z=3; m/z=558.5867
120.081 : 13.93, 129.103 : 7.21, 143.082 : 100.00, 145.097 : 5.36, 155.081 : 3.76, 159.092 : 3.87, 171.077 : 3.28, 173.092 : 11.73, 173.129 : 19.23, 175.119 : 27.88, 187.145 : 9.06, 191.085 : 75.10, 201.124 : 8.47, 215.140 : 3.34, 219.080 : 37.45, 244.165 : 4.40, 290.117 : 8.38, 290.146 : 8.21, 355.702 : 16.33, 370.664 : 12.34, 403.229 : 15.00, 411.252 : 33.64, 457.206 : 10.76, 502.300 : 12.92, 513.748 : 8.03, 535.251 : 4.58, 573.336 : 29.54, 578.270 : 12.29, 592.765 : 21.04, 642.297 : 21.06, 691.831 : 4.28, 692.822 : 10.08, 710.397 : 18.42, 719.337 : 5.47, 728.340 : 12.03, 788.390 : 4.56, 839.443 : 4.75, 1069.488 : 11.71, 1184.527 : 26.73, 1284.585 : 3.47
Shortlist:
  SMATVDDDEHAVLDR [almost certain, 99%]
PTMs: none | Formula: C67H108N20O28S | Calculated monoisotopic mass: 1672.7363 Da | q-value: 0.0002 | Protein: NudC domain-containing protein 3 (nudcd3.S, A1L2K8) | Precursor neutral mass: 1672.738 Da | Order not shown by the fragments: S1-M2
Interpreted peaks:
  175.119 y_1 +R
  290.146 y_2 +D
  403.229 y_3 +L
  502.300 y_4 +V
  573.336 y_5 +A
  710.397 y_6 +H
  355.702 y_6^2
  839.443 y_7 +E
  1069.488 y_9 +DD
  535.251 y_9^2
  1184.527 y_10 +D
  592.765 y_10^2
  642.297 y_11^2 +V
  692.822 y_12^2 +T
  728.340 y_13^2 +A
  219.080 b_2 +SM
  290.117 b_3 +A
  719.337 y_13-H2O^2
  191.085 a_2
  145.097 int AT-CO
  155.081 int AT-H2O
  173.092 int AT
  173.129 int TV-CO
  201.124 int TV

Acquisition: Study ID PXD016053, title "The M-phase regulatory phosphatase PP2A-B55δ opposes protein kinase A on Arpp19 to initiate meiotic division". Taxonomy: Xenopus laevis. Digestion of the proteins employed trypsin. The instrument in this experiment was Q Exactive Plus.